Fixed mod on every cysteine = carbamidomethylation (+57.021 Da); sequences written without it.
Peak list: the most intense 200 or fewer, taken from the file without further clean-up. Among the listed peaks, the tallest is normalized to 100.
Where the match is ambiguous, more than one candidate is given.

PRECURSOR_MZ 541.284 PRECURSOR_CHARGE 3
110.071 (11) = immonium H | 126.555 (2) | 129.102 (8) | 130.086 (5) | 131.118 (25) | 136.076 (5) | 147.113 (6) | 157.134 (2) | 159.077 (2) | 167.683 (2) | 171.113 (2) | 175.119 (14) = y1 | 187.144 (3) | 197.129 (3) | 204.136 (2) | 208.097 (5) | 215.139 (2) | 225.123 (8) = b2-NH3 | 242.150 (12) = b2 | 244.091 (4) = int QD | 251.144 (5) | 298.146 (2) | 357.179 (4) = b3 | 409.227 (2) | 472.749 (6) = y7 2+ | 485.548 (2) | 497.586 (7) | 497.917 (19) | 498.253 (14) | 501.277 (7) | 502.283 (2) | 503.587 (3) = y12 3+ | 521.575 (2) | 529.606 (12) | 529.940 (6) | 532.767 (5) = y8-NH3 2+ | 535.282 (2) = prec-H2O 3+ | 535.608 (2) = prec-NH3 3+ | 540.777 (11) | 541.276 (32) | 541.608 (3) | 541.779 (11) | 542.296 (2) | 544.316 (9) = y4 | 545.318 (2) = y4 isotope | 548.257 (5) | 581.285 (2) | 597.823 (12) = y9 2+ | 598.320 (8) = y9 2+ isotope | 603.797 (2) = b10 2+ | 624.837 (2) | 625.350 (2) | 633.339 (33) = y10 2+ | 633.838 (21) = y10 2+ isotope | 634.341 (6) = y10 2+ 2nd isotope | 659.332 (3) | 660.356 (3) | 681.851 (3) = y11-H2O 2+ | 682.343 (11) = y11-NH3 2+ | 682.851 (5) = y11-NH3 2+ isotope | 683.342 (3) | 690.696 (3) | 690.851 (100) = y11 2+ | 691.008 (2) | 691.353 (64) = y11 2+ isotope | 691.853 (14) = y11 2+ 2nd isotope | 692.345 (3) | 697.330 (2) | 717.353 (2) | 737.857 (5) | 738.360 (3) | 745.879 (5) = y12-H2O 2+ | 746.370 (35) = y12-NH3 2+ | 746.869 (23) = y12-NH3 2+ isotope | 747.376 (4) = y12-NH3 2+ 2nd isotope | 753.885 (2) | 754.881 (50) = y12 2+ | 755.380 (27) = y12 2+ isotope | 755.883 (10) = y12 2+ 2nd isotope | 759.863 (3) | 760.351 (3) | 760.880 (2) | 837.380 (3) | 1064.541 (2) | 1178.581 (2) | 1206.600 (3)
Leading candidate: LQDAIHERDQLQR [0.50]; else LQDALHERDQLQR [0.50]

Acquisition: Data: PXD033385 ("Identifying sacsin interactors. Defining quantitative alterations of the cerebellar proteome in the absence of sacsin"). Organisms in this study: Homo sapiens and Mus musculus. Experimental condition: strain: C57BL/6; material: cerebellum; genotype: wild type; extract: whole tissue lysate (8 M urea); method: Orbitrap Exploris 480. Digest: trypsin. Fragmentation was done with HCD.